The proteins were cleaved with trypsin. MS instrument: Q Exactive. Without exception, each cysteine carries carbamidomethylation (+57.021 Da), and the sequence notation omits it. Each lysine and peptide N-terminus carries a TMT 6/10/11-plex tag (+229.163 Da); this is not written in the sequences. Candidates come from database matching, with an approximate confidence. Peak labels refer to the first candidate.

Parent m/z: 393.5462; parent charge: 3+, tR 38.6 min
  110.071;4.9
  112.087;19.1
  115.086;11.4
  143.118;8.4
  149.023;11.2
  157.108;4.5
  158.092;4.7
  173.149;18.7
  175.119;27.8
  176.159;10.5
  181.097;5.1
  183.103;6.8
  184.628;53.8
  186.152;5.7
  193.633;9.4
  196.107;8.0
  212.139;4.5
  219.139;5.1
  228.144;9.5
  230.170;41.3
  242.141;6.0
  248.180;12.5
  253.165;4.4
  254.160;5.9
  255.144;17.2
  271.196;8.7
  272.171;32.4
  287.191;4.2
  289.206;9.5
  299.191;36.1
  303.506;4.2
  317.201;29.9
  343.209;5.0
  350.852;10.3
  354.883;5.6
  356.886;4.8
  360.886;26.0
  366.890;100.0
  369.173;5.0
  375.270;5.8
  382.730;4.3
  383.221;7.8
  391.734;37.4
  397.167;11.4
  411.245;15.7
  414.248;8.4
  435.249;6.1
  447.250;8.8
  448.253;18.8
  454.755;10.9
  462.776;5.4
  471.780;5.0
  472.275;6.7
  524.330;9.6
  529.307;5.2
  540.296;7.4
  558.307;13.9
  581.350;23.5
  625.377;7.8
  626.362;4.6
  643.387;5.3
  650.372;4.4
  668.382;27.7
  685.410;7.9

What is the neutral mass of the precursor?
Multiplying (m/z − 1.00728) by 3 gives a neutral mass of 1177.617 Da.

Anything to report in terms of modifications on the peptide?
Affirmative: phosphorylation on S1.

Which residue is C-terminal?
R (arginine).

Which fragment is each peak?
175.119 y1 | 272.171 y2 | 685.410 y6 | 343.209 y6^2 | 391.734 y7^2 | 397.167 b1 | 157.108 y1-H2O | 158.092 y1-NH3 | 254.160 y2-H2O | 255.144 y2-NH3 | 411.245 y3-NH3 | 524.330 y4-NH3 | 581.350 y5-NH3 | 668.382 y6-NH3 | 382.730 y7-H2O^2 | 383.221 y7-NH3^2 | 540.296 b4-H3PO4 | 369.173 a1 | 360.886 p-H3PO4^3 | 414.248 internal SGLR | 112.087 immonium R-NH3 | 230.170 tag ion

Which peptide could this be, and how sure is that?
S[Phospho]PSGLRPR [almost certain, 99%]

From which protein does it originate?
Tuberin (TSC2, P49815), residues 1452 to 1459.

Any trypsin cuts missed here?
There are none.